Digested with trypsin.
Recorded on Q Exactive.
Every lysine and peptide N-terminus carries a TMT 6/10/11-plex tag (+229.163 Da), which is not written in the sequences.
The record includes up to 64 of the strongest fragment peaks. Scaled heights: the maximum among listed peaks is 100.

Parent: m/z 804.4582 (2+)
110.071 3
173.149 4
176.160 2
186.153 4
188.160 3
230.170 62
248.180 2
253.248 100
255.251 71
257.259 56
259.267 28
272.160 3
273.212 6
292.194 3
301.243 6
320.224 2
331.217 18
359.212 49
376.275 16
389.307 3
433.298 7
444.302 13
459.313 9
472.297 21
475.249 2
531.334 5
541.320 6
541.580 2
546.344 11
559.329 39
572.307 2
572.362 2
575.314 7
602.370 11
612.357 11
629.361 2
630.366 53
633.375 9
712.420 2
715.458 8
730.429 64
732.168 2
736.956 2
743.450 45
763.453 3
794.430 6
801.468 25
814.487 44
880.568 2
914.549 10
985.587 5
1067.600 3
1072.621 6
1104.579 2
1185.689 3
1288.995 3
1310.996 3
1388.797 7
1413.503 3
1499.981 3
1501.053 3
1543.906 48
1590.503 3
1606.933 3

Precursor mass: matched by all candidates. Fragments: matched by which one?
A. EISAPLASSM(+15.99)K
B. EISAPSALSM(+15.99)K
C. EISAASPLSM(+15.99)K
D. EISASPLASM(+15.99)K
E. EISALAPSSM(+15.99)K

The answer is E. b and y ions with a match: 5 for A, 5 for B, 5 for C, 5 for D and 8 for E.

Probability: 0.99
Fragment annotation: tag ion (230.170), int ISA (272.160), a_1 (331.217), b_1 (359.212), y_1 (376.275), a_2 (444.302), y_2-CH4SO (459.313), b_2 (472.297), a_3 (531.334), b_3-H2O (541.320), y_3-CH4SO (546.344), b_3 (559.329), a_4 (602.370), b_4-H2O (612.357), b_4 (630.366), y_4-CH4SO (633.375), a_5 (715.458), y_5-CH4SO (730.429), b_5 (743.450), y_5 (794.430), y_6-CH4SO (801.468), b_6 (814.487), y_7-CH4SO (914.549), y_8-CH4SO (985.587), b_9-H2O (1067.600), y_9-CH4SO (1072.621)